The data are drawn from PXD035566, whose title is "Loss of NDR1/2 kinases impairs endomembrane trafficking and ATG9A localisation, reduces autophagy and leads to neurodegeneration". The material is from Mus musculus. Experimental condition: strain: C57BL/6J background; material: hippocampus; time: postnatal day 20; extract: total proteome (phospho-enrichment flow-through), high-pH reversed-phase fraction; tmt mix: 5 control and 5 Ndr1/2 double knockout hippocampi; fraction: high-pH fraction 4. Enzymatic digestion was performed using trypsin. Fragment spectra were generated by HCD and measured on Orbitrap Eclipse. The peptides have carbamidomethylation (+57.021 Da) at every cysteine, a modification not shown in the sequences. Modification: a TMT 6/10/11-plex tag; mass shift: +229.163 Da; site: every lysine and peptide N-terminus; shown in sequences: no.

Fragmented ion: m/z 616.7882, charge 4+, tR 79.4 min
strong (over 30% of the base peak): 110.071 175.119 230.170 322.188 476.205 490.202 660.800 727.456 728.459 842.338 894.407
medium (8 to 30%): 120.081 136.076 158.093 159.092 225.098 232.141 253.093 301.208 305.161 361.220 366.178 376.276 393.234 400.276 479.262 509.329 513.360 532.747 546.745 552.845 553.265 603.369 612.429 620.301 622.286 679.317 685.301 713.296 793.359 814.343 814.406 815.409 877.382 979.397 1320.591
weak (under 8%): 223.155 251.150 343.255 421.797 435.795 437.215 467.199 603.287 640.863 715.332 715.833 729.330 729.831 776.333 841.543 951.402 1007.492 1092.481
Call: YCCEHLLDHITNNQDFR
Conf.: 99%
Molecular formula: C102[13C]4H159N30[15N]O33S2
Intensity explained: 67%
Bonds covered: 15 of 16
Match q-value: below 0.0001
Protein: Protein phosphatase 1A (Ppm1a, P49443)
Species: Mus musculus
Order taken from the database: N13-Q14
Fragment annotation:
ion	m/z
imm H	110.071
imm F	120.081
imm Y	136.076
y(1)-NH3	158.093
y(1)	175.119
internal HL-CO	223.155
internal DH-CO	225.098
cleaved tag	230.170
internal HL	251.150
internal DH	253.093
y(2)-NH3	305.161
y(2)	322.188
internal LDH	366.178
b(1)	393.234
y(3)	437.215
internal HLLD	479.262
b(5)^2+	490.202
b(6)^2+	546.745
b(2)	553.265
b(7)^2+	603.287
b(8)^2+	660.800
y(5)	679.317
a(3)	685.301
b(3)	713.296
b(9)^2+	729.330
b(9)^2+ isotope	729.831
y(6)-NH3	776.333
y(6)	793.359
a(4)	814.343
b(4)	842.338
y(7)-NH3	877.382
y(7)	894.407
a(5)	951.402
b(5)	979.397
y(8)	1007.492
b(6)	1092.481
b(8)	1320.591